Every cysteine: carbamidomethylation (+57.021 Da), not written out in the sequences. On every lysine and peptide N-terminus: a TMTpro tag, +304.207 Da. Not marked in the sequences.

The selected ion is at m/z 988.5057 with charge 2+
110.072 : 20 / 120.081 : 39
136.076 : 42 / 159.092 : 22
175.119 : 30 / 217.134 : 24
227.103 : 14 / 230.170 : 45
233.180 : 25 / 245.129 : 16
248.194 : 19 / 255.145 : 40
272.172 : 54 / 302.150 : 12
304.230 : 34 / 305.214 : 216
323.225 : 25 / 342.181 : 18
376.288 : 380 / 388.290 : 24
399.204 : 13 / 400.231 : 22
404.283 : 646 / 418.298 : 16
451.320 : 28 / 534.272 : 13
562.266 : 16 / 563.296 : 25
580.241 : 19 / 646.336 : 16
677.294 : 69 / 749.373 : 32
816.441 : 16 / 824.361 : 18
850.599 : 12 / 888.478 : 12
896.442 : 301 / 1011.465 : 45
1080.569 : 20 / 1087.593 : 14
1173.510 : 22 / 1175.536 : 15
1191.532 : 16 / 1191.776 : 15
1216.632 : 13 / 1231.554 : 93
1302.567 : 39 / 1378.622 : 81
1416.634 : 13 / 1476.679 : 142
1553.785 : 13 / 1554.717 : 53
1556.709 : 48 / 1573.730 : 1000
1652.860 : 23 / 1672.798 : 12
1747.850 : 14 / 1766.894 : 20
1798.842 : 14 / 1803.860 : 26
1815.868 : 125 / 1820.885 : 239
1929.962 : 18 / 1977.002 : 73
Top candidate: VPPFGYDFWYQPR
Estimated confidence: 99%
Molecular formula: C92[13C]7H131N19[15N]2O22 | Monoisotopic mass: 1974.9953 Da | Matched intensity: 51% | Backbone bonds with an ion: 10 of 12 | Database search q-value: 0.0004 | From protein: Methanethiol oxidase (LOC103054962, A0A9F2QBY8) | Organism: Python bivittatus
Peaks accounted for:
120.081	immonium F
136.076	immonium Y
159.092	immonium W
175.119	y1
217.134	PF-CO internal
245.129	PF internal
255.145	y2-NH3
272.172	y2
302.150	PFG internal
305.214	cleaved tag
342.181	PPF internal
376.288	a1
399.204	PPFG internal
400.231	y3
404.283	b1
562.266	PPFGY internal
563.296	y4
580.241	PFGYD internal
677.294	PPFGYD internal
749.373	y5
896.442	y6
1011.465	y7
1080.569	b7
1231.554	y9
1378.622	y10
1554.717	y12-H2O

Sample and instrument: Taxonomy: Python bivittatus. Recorded for this sample: material: heart ventricle tissue; mixed: pooled feeding timepoints (TMT multiplex). The protease here was trypsin. Measurements were performed with Q Exactive HF-X as the instrument. Fragments with a clear isotope pattern were recalculated as singly charged ions.